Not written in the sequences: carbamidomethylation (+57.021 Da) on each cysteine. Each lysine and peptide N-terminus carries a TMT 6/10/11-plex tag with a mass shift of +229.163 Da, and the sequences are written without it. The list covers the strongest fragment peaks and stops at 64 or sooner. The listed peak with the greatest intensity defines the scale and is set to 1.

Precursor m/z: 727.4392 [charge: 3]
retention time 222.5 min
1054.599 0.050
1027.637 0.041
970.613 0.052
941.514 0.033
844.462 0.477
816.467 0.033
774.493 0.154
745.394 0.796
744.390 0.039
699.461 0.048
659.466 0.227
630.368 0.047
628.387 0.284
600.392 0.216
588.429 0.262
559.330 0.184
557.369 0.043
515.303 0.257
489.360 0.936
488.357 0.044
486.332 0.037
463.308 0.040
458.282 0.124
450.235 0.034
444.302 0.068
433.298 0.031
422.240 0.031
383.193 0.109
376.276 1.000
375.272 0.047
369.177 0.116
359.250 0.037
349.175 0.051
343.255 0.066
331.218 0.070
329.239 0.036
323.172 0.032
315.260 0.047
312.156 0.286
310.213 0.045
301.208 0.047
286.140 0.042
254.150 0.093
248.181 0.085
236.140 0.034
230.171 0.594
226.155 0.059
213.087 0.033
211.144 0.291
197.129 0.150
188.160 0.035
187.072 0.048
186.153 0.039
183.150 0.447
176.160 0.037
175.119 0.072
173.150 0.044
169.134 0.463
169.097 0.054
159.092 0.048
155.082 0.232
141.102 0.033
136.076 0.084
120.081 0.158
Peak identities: 376.276 y1; 489.360 y2; 588.429 y3; 659.466 y4; 774.493 y5; 970.613 y7; 1027.637 y8; 331.218 b1; 444.302 b2; 559.330 b3; 630.368 b4; 745.394 b5; 844.462 b6; 941.514 b7; 1054.599 b8; 359.250 y1-NH3; 816.467 a6; 155.082 internal-GP; 169.134 internal-VP-CO; 183.150 internal-PI-CO; 187.072 internal-DA; 197.129 internal-VP; 211.144 internal-PI; 254.150 internal-VGP; 286.140 internal-ADV; 310.213 internal-VPI; 312.156 internal-DVP; 369.177 internal-GPVD; 383.193 internal-ADVP; 230.171 intact tag
Likeliest peptide: TIDADVPIVGPVDAVLK 0.99
Calculated monoisotopic mass: 2179.2870 Da
Mass error: +4.0 ppm
Bond coverage: 15 of 16
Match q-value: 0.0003
Observed mass: 2179.296 Da

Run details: The protease here was trypsin. Instrument: Q Exactive HF (fragmentation by HCD).